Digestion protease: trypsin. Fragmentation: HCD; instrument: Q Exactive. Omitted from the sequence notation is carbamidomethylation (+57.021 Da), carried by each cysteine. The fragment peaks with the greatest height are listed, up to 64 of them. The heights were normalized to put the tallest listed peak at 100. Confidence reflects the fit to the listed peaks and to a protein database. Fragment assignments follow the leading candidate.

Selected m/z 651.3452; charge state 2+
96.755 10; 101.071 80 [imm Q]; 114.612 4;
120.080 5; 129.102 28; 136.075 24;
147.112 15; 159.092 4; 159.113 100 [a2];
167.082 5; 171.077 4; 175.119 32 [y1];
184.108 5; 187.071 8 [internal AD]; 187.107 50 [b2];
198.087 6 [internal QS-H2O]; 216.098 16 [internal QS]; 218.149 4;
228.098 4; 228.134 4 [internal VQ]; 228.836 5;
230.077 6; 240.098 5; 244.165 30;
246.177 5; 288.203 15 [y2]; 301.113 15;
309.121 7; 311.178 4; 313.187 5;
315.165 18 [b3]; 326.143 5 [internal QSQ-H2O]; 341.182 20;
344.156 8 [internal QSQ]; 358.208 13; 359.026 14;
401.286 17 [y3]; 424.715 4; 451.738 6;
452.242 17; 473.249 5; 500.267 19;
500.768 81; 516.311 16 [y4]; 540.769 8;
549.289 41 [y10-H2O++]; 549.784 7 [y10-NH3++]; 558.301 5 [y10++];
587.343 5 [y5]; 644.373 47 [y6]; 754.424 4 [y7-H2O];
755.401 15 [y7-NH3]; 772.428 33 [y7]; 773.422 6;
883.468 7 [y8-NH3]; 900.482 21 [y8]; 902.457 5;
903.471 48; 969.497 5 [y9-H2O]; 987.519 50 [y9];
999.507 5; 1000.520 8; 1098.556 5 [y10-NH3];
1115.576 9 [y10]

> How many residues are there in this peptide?
The peptide is 12 residues long.

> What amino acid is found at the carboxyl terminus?
The residue is arginine (R).

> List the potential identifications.
#1 SVQSQQGADLLR [99%]

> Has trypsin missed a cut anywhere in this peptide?
Missed cleavages: none.

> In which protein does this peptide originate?
Death domain-containing protein (TRIADDRAFT_61459, B3SB17, Trichoplax adhaerens), residues 81 to 92.

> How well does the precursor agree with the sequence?
The error is +1.8 ppm relative to the theoretical m/z of 651.3440.